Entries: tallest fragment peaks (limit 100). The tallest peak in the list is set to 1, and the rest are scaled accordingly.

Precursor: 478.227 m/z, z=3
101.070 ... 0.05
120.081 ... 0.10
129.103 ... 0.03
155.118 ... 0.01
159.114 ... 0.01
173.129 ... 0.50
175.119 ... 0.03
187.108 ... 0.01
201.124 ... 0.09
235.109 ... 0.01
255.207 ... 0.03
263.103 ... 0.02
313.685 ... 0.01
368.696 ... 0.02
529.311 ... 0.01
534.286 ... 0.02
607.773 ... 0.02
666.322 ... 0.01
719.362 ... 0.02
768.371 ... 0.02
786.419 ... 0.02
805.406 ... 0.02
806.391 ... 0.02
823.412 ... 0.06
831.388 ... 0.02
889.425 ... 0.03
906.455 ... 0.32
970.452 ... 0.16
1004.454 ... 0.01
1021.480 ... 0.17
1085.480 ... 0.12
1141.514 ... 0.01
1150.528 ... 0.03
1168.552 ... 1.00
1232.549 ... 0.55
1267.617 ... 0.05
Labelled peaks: 175.119 = y1+ +R, 368.696 = y6++, 823.412 = y7+ +S, 970.452 = y8+ +M[Oxidation], 1085.480 = y9+ +D, 1232.549 = y10+ +F, 201.124 = b2+ +TV, 719.362 = y6-NH3+, 805.406 = y7-H2O+, 806.391 = y7-NH3+, 906.455 = y8-CH4SO+, 1021.480 = y9-CH4SO+, 1168.552 = y10-CH4SO+, 607.773 = y10-H2O++, 1267.617 = y11-CH4SO+, 173.129 = a2+, 235.109 = int. FD-CO, 263.103 = int. FD, 101.070 = Q immonium, 120.081 = F immonium
Best candidate: TVFDM[Oxidation]SGQGRYR
Estimated probability: 99%
Could also be: nothing close
Molecular formula: C60H93N19O20S
Backbone bonds with an ion: 6 of 11
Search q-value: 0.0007
Protein: ADP-ribosylation factor-like protein 6 (ARL6, Q9H0F7)
Protein's organism: Homo sapiens
Measured neutral mass: 1431.659 Da

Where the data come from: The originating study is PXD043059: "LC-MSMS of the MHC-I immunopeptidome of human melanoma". Species of origin: Homo sapiens. The sample: extract: MHC class I immunoprecipitated peptides. There was no protease digestion in this experiment. Run on orbitrap.